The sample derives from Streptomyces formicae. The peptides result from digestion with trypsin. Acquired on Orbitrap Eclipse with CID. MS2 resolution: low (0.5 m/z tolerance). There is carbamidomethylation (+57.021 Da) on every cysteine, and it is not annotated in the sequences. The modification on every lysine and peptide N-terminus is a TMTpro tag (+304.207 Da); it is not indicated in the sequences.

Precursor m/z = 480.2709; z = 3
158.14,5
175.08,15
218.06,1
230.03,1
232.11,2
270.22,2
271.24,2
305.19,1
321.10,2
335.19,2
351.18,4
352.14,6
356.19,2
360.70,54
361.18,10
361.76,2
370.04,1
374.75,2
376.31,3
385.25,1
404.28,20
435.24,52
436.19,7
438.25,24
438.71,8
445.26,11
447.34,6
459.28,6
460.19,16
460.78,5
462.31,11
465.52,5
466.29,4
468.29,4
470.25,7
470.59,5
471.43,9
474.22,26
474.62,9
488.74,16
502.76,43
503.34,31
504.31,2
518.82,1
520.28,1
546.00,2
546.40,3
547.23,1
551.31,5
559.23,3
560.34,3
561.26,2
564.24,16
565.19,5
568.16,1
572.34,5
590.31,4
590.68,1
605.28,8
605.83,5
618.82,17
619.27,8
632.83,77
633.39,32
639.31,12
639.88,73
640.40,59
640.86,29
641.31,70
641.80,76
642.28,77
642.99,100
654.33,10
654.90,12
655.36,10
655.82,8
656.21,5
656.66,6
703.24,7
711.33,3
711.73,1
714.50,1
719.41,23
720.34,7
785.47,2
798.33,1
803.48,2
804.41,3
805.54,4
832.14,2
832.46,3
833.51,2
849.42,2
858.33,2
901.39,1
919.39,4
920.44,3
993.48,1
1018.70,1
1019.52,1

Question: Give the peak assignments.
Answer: [(175.08, "y1"), (435.24, "y3"), (564.24, "y4"), (361.18, "y5(2+)"), (849.42, "y6"), (404.28, "b1"), (503.34, "b2"), (590.31, "b3"), (719.41, "b4"), (438.25, "b5(2+)"), (502.76, "b6(2+)"), (551.31, "b7(2+)"), (632.83, "b8(2+)"), (158.14, "y1-17"), (919.39, "y7-17"), (572.34, "b3-18"), (376.31, "a1"), (460.19, "y7-17(2+) or y7-18(2+)"), (474.22, "precursor-18(3+)"), (436.19, "y3 isotope"), (504.31, "b2 isotope"), (565.19, "y4 isotope"), (920.44, "y7-17 isotope")]

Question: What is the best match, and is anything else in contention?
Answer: VVSEREPYR
Estimated probability: 99%